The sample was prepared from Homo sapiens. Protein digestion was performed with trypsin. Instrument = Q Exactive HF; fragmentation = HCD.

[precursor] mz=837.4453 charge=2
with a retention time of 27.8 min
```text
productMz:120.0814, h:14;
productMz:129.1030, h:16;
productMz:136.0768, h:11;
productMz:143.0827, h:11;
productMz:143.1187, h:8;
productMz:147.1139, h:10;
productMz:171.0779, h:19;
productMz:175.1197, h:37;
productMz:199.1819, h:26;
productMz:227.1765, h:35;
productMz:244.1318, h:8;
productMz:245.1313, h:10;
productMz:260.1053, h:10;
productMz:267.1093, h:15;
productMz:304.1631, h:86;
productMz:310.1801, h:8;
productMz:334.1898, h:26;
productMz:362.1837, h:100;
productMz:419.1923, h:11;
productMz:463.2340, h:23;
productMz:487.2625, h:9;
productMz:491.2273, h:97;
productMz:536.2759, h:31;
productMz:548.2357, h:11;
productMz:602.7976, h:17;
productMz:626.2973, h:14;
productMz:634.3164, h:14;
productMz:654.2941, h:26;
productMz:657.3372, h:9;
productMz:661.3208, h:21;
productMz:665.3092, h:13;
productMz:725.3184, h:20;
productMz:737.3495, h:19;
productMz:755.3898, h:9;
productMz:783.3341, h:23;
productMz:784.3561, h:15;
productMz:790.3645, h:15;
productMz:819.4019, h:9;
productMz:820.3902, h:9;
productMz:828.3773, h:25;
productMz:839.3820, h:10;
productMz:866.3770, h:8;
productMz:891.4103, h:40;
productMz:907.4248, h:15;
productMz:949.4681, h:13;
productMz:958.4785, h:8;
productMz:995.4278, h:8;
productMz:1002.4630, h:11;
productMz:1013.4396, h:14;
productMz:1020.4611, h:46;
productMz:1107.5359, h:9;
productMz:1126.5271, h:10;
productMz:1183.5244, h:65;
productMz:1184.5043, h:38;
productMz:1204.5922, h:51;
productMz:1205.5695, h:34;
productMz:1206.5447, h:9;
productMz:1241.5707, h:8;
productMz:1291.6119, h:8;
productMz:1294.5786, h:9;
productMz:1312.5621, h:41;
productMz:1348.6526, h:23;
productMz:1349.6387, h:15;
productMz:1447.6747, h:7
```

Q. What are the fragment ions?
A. 175.1197: y1, 199.1819: a2, 227.1765: b2, 244.1318: internal-VGS, 304.1631: y2, 602.7976: y11^2+, 634.3164: y5, 949.4681: y8, 1107.5359: y10, 1204.5922: y11, 1291.6119: y12, 1348.6526: y13

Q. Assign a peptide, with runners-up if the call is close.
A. LLVGSPSALSDQTTER (0.99)

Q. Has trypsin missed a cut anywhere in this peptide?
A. Zero missed sites.

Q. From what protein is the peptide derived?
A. Aspartate dehydrogenase domain-containing protein (ASPDH, A6ND91), residues 93 to 108.

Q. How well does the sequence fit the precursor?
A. theoretical_mz=837.4389; error=+7.7 ppm.

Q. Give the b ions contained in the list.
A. b2.